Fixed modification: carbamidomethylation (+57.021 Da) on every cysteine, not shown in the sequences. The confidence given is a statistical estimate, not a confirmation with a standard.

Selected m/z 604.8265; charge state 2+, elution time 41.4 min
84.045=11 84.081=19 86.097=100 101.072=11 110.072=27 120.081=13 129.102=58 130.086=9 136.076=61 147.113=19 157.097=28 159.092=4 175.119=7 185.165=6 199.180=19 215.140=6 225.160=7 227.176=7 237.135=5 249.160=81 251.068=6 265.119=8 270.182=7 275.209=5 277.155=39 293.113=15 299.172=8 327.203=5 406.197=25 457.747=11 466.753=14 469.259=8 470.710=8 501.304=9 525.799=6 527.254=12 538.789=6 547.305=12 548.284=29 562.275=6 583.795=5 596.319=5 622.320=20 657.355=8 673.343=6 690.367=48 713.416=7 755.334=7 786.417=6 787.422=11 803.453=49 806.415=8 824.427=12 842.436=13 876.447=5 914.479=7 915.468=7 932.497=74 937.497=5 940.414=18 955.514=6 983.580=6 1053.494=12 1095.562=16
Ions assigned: 86.097 immonium L/I, 249.160 a2+, 932.497 y7+, 136.076 immonium Y, 129.102 y1-H2O+, 803.453 y6+, 690.367 y5+, 277.155 b2+, 548.284 y8++, 406.197 b3+, 147.113 y1+, 84.081 immonium K-NH3, 1095.562 y8+, 293.113 internal-YE, 466.753 y7++, 84.045 immonium E-H2O, 457.747 y7-H2O++, 130.086 y1-NH3+, 265.119 internal-YE-CO, 914.479 y7-H2O+, 915.468 y7-NH3+, 673.343 y5-NH3+, 159.092 immonium W
Putative peptide: IYEISNRWK
Match probability: 99%
Chemical formula: C56H85N15O15
Precursor error: +2.9 ppm
Protein match: Exosome complex component 10 (EXOSC10, Q01780)
Location: 717-725
Taxon: Homo sapiens

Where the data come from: Sample origin: Homo sapiens. Sample conditions: strain: U2OS; treatment: hydroxyurea; time: 2 h; extract: His10-SUMO-2 conjugate purification (denaturing). The proteins underwent trypsin digestion. Tandem mass spectra were obtained by HCD.